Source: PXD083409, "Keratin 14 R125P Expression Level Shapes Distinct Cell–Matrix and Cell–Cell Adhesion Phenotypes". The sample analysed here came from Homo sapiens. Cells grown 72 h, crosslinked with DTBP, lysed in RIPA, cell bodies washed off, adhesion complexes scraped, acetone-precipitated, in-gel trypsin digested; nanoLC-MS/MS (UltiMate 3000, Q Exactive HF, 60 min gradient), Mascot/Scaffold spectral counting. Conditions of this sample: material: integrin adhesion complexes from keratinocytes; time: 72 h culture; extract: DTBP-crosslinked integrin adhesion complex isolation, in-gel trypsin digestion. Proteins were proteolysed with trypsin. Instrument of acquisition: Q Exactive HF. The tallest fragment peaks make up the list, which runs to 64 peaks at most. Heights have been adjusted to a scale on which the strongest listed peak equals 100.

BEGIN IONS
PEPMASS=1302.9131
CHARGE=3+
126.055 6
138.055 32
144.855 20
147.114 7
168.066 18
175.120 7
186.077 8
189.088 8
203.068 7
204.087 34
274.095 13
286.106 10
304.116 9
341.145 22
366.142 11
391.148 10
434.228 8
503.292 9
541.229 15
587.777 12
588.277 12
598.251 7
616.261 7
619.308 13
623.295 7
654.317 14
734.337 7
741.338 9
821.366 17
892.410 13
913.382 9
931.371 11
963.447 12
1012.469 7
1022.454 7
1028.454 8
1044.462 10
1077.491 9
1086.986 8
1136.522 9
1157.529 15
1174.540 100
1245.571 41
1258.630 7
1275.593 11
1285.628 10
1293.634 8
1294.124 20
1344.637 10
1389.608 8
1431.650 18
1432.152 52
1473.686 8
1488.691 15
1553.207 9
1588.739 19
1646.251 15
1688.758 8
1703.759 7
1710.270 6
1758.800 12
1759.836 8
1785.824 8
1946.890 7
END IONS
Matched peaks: -
Peptide call: no reliable match